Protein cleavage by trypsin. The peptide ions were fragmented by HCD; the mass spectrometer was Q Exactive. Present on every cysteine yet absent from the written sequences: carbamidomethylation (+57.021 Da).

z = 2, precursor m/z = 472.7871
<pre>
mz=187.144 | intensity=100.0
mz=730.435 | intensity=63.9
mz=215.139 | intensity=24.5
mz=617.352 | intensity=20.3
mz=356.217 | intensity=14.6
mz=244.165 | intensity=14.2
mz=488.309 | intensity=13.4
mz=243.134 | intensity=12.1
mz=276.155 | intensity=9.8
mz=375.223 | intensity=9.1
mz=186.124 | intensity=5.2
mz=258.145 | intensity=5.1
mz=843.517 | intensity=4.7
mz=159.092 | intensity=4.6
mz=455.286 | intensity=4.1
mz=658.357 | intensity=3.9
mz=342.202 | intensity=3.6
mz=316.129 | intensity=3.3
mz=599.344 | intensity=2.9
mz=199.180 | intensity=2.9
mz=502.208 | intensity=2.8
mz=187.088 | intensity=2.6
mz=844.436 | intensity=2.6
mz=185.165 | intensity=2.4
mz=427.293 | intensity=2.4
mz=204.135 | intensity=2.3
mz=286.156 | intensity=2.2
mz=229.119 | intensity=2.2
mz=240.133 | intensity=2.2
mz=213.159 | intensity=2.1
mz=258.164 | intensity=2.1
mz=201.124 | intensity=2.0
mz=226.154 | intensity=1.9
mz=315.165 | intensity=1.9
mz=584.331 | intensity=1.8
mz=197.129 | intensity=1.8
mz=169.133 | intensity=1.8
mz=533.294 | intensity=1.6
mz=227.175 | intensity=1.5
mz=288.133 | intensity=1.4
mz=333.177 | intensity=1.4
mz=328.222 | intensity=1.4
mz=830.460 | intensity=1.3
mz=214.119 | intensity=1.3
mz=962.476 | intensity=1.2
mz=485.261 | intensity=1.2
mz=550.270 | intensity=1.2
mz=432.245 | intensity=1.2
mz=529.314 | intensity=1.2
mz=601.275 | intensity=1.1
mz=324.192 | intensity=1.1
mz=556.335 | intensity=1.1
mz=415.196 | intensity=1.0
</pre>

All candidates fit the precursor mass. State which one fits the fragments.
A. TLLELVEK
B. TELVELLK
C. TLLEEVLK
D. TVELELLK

A, which is TLLELVEK. Looking at matched b and y ions, we get 8 for A, 1 for B, 6 for C and 2 for D.

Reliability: 99%
Assigned peaks: 276.155 (y2) | 375.223 (y3) | 488.309 (y4) | 617.352 (y5) | 730.435 (y6) | 843.517 (y7) | 215.139 (b2) | 328.222 (b3) | 258.145 (y2-H2O) | 599.344 (y5-H2O) | 197.129 (b2-H2O) | 187.144 (a2) | 185.165 (internal LV-CO) | 199.180 (internal LL-CO) | 201.124 (internal VE-CO) | 213.159 (internal LV) | 227.175 (internal LL) | 229.119 (internal VE) | 243.134 (internal LE) | 324.192 (internal ELV-H2O) | 342.202 (internal ELV) | 356.217 (internal LLE) | 455.286 (internal LELV)